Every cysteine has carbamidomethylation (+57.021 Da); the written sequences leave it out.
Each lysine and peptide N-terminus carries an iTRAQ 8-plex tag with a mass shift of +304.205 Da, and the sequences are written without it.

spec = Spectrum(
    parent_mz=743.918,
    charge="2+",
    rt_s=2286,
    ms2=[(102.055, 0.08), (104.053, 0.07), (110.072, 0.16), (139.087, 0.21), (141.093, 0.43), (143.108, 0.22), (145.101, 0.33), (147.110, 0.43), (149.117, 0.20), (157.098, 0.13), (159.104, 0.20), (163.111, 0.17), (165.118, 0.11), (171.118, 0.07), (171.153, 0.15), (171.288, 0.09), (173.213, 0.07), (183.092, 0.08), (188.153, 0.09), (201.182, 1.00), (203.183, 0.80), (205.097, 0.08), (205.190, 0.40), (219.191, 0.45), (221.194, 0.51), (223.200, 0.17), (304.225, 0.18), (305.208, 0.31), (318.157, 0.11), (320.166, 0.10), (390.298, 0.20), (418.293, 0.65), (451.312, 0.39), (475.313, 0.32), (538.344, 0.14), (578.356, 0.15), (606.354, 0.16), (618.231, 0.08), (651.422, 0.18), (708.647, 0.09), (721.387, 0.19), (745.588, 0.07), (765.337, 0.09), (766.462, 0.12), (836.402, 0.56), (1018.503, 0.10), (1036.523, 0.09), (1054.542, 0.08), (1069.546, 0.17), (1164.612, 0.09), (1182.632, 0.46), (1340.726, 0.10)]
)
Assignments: 104.053 [Imm-M], 305.208 [intact tag], 390.298 [a1], 418.293 [b1], 451.312 [y1], 475.313 [b2], 538.344 [y2], 578.356 [a3], 606.354 [b3], 651.422 [y3], 721.387 [b4], 766.462 [y4], 836.402 [b5], 1018.503 [b7-18], 1036.523 [b7], 1069.546 [y7]
Candidate: LGMDDLSK
P(correct): 99%
Other contenders: nothing close
Explained intensity: 32% | From protein: PDS5 cohesin associated factor B (PDS5B, A0A452DTN3) | Organism: Capra hircus | Residues whose order the peaks leave open: none

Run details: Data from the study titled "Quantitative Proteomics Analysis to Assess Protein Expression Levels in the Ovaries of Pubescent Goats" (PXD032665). The sample was obtained from Capra hircus. Digestion was done with trypsin. The instrument was Q Exactive HF.